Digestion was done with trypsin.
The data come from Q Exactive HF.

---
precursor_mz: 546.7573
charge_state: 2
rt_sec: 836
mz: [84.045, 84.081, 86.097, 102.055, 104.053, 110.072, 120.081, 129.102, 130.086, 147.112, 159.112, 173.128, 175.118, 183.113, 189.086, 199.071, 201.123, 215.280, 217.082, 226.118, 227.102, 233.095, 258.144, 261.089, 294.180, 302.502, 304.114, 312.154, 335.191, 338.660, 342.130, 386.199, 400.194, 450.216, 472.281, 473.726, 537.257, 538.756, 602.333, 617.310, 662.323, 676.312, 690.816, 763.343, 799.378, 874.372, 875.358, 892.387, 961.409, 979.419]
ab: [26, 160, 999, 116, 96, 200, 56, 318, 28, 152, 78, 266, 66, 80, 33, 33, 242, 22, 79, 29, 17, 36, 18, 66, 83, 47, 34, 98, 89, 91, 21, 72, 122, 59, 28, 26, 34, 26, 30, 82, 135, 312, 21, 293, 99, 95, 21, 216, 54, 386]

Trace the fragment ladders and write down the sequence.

The precursor ion at m/z 546.7573 carries charge 2+, so its neutral mass is 1091.500 Da.

y series, read from the C-terminus, starting from water plus a proton (19.018):
y1 147.112: +128.094 = K
y3 335.191: +188.079 = perhaps G + M, or S + T (order unknown)
y4 450.216: +115.025 = D
y6 676.312: +226.096 = perhaps E + P (order unknown)
y7 763.343: +87.031 = S
y8 892.387: +129.044 = E
y9 979.419: +87.032 = S
Subtract the last y ion from the whole peptide (MH+): 113.09 = L/I

Putting the steps together: LSES[226.096]D[188.079]K. This is not a full sequence. Mass does not tell L from I, so L stands for either.

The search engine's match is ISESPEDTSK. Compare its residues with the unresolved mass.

- PE: calculated 226.095, observed 226.096
- TS: calculated 188.080, observed 188.079
Calculated mass 1091.498 Da; observed 1091.500 Da.

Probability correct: 0.99
Peak labels: {"imm(E-H2O)": 84.05, "imm(K-NH3)": 84.08, "imm(L/I)": 86.10, "imm(E)": 102.06, "y1-H2O": 129.10, "y1-NH3": 130.09, "y1": 147.11, "a2": 173.13, "b2-H2O": 183.11, "internal TS": 189.09, "internal SE-H2O": 199.07, "b2": 201.12, "internal SE": 217.08, "internal PE": 227.10, "internal SES": 304.11, "b3-H2O": 312.15, "y3": 335.19, "y6^2": 338.66, "internal PED": 342.13, "y4": 450.22, "y6": 676.31, "y7": 763.34, "y8-H2O": 874.37, "y8-NH3": 875.36, "y8": 892.39, "y9-H2O": 961.41, "y9": 979.42}